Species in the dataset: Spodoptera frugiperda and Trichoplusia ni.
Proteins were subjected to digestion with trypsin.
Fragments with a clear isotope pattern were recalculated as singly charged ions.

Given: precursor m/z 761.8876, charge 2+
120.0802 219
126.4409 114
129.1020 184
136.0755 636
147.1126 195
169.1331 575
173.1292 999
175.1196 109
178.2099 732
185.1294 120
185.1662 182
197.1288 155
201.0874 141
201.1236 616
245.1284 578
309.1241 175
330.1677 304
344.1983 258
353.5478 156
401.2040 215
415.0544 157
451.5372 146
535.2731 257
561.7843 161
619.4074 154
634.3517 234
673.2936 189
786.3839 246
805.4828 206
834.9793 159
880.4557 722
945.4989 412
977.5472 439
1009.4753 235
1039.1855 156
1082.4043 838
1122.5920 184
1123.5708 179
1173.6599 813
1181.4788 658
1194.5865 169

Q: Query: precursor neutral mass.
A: Computed: 1521.761 Da. Method: (m/z − 1.00728) × 2.

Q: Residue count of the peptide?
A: Number of residues: 14.

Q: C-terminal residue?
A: That is lysine (K).

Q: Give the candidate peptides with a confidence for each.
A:
1. SLEALEM[Oxidation]VVSEATK 99%

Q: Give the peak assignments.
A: y1 = 147.1126 | y5 = 535.2731 | y6 = 634.3517 | y8 = 880.4557 | y9 = 1009.4753 | y10 = 1122.5920 | y10 2+ = 561.7843 | b2 = 201.1236 | b3 = 330.1677 | b4 = 401.2040 | y1-H2O = 129.1020 | a2 = 173.1292